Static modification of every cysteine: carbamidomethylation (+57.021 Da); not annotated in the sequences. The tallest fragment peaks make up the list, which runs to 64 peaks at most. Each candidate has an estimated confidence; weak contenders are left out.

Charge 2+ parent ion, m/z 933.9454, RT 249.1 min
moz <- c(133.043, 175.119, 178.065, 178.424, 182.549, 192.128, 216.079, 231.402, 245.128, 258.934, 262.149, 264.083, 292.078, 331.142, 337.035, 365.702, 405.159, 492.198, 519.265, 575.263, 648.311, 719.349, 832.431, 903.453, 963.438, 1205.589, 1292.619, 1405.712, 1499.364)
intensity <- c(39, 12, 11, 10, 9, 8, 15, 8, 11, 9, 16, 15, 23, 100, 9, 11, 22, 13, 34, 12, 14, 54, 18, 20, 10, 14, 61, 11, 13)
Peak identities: 175.119 y1 | 262.149 y2 | 519.265 y4 | 648.311 y5 | 719.349 y6 | 832.431 y7 | 903.453 y8 | 1205.589 y11 | 1292.619 y12 | 1405.712 y13 | 331.142 b3 | 575.263 b5 | 245.128 y2-17 | 264.083 CM-28 internal | 292.078 CM internal | 405.159 CML internal | 133.043 immonium C(cam)
ID: AVCMLSNSTAIAEAWSR
Assignment confidence: confident
Chemical formula: C78H127N23O26S2 | Calculated monoisotopic mass: 1865.8764 Da | Precursor mass error: -0.1 ppm | Bond coverage: 11 of 16 | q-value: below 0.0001 | Protein: Tubulin alpha chain (TRIADDRAFT_54906, B3RTB7) | Observed mass: 1865.876 Da | Order not shown by the fragments: A1-C3, N7-T9, A14-W15

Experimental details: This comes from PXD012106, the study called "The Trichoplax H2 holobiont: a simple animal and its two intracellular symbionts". The sample was sourced from Trichoplax sp. H2. The sample: material: whole animals. Proteins were cut into peptides with trypsin. Measured on Q Exactive (HCD).